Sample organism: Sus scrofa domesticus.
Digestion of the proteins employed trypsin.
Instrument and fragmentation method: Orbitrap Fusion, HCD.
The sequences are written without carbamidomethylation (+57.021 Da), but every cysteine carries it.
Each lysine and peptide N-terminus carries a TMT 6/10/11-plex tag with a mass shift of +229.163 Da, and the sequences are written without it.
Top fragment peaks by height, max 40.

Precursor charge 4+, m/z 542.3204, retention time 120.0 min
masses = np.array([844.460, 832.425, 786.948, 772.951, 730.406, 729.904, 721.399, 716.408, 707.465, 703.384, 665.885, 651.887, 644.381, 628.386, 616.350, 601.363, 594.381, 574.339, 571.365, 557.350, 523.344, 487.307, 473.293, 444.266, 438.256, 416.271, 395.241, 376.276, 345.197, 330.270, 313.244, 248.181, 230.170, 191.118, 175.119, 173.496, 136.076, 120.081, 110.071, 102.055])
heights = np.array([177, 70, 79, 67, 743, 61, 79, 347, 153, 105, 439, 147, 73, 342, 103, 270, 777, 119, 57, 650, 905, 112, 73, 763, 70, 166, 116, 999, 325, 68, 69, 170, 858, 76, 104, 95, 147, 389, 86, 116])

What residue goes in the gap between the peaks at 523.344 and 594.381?
It works out to 71.037, which fits alanine (A) (residue mass 71.037).

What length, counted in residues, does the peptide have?
Residue count: 13.

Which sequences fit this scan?
DVIATDKEEIAFK
Confidence in the match: almost certain

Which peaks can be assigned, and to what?
y1 at 376.276, y2 at 523.344, y3 at 594.381, y4 at 707.465, b1 at 345.197, b2 at 444.266, b3 at 557.350, b4 at 628.386, b6 at 844.460, b7++ at 601.363, b8++ at 665.885, b9++ at 730.406, b10++ at 786.948, b9-H2O++ at 721.399, a2 at 416.271, int. DK at 473.293, int. KE at 487.307, int. TDK at 574.339, int. KEE at 616.350, int. TDKE at 703.384, imm. E at 102.055, imm. F at 120.081, cleaved tag at 230.170

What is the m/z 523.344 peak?
m/z: 523.344 | Ion: y2 | Description: the last 2 residues (FK), charge 1+

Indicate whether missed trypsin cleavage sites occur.
The chain stayed uncut after K7, which makes 1.

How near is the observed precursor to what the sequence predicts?
The calculated m/z is 542.3211, so the error is -1.3 ppm.

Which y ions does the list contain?
y1, y2, y3 and y4.